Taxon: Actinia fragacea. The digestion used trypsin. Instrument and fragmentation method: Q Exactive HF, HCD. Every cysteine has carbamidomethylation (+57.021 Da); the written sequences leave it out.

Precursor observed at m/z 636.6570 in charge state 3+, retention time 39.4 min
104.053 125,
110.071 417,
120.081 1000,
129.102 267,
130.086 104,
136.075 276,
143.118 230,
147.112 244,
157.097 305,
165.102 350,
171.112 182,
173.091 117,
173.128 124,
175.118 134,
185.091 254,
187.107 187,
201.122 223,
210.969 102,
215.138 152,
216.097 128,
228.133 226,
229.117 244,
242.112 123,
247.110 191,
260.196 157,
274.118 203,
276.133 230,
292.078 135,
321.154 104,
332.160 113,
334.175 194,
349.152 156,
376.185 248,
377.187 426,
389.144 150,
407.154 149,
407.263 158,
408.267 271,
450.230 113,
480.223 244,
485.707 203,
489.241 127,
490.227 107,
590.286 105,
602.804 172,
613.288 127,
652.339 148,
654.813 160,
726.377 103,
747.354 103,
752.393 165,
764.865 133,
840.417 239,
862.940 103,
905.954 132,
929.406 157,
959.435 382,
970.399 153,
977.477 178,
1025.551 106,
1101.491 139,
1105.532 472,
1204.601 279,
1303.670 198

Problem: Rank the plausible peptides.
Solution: PSGYTVVVGAHNLYSSTR
Match confidence: 0.99
Competing matches: none

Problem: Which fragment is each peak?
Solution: immonium H (110.071), immonium Y (136.075), a2 (157.097), y1 (175.118), b2 (185.091), VGA internal (228.133), b3 (242.112), y4 (450.230), y8^2 (489.241), y11^2 (602.804), y5 (613.288), y12^2 (652.339), y6 (726.377), y14^2 (752.393), b15-NH3^2 (764.865), y7 (840.417), y17^2 (905.954), y8 (977.477), y10 (1105.532), y11 (1204.601), y12 (1303.670)

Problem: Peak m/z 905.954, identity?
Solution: For m/z 905.954, the assignment is y17^2: the last 17 residues (SGYTVVVGAHNLYSSTR), charge 2+.